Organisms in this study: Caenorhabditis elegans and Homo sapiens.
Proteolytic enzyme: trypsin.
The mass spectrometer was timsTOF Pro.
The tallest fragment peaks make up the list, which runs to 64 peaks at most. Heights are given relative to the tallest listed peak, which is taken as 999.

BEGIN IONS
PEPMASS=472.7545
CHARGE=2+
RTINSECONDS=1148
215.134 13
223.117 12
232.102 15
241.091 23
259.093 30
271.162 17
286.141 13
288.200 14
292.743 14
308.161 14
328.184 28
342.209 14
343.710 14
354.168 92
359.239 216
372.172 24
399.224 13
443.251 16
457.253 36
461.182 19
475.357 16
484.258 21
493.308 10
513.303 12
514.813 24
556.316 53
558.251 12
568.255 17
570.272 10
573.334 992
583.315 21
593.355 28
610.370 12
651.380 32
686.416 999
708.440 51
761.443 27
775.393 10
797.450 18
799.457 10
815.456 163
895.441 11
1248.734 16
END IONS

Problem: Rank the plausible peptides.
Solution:
1) EELVDALR - confident

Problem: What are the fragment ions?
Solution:
ion	m/z
b(2)	259.093
y(2)	288.200
internal LVD	328.184
y(3)-NH3	342.209
y(6)²⁺	343.710
b(3)-H2O	354.168
y(3)	359.239
b(3)	372.172
y(7)-H2O²⁺	399.224
y(5)-NH3	556.316
b(5)-H2O	568.255
y(5)	573.334
y(6)	686.416
y(7)-H2O	797.450
y(7)	815.456

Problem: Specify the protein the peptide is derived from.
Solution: Mitochondrial mRNA pseudouridine synthase RPUSD3 (RPUSD3, Q6P087, Homo sapiens), residues 73 to 80.

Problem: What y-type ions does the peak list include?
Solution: y2, y3, y5, y6 and y7.

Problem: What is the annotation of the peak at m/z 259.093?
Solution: The peak at m/z 259.093 is assigned to b(2), which represents the first 2 residues (EE), charge 1+.